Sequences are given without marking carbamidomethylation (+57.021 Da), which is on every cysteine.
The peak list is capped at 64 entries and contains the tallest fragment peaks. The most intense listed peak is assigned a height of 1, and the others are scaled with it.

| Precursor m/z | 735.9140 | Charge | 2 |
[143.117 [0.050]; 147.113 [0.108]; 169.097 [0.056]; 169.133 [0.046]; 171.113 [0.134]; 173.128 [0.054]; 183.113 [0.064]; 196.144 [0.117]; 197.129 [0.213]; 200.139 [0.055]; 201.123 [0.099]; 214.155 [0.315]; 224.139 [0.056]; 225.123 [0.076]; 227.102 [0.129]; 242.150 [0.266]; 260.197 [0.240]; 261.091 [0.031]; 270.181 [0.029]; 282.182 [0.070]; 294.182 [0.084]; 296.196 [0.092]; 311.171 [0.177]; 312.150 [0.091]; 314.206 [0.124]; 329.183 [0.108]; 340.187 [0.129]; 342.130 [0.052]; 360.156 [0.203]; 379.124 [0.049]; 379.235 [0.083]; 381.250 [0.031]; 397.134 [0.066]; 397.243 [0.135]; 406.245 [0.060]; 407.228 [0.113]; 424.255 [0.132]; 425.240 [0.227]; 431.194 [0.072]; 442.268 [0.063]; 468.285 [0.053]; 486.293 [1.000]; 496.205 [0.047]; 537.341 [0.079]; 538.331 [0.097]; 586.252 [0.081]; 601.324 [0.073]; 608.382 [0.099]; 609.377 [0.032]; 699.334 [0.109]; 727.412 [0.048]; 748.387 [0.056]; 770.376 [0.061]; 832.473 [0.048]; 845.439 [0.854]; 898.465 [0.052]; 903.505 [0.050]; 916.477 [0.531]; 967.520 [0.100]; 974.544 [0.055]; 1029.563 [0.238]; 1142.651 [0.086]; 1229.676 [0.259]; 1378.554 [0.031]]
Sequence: QLSLLAPFDPELK (99%)
Elemental formula: C69H111N15O20; Calculated monoisotopic mass: 1469.8130 Da; Mass error: +0.3 ppm; Explained intensity: 79%; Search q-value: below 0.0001; Source protein: ADP-heptose--LPS heptosyltransferase II (B9G79_11320, A0A1Z3N9H3); Neutral mass: 1469.813 Da; Stretches of unproven order: Q1-L2, P10-E11
Annotation:
ion	m/z
y(1)	147.113
y(2)	260.197
y(4)	486.293
y(5)	601.324
y(6)	748.387
y(7)	845.439
y(8)	916.477
y(9)	1029.563
y(10)	1142.651
y(11)	1229.676
b(2)	242.150
b(3)	329.183
b(4)	442.268
y(4)-H2O	468.285
y(8)-H2O	898.465
b(2)-H2O	224.139
b(2)-NH3	225.123
b(3)-H2O	311.171
b(4)-H2O	424.255
b(4)-NH3	425.240
b(5)-H2O	537.341
b(5)-NH3	538.331
b(6)-H2O	608.382
b(9)-H2O	967.520
a(2)	214.155
int. AP	169.097
int. LS-CO	173.128
int. LS-H2O	183.113
int. LS	201.123
int. PE	227.102
int. LAP	282.182
int. LSL-H2O	296.196
int. LSL	314.206
int. PEL	340.187
int. DPE	342.130
int. PFD	360.156
int. APFD	431.194
int. PFDPE	586.252
int. PFDPEL	699.334

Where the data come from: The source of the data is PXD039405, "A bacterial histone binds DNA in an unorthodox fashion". Experimental condition: organism: Bdellovibrio bacteriovorus; material: cells; extract: whole cell extract; method: Q Exactive, HCD, 120 min gradient. Proteins were subjected to digestion with trypsin. Fragmentation used: HCD.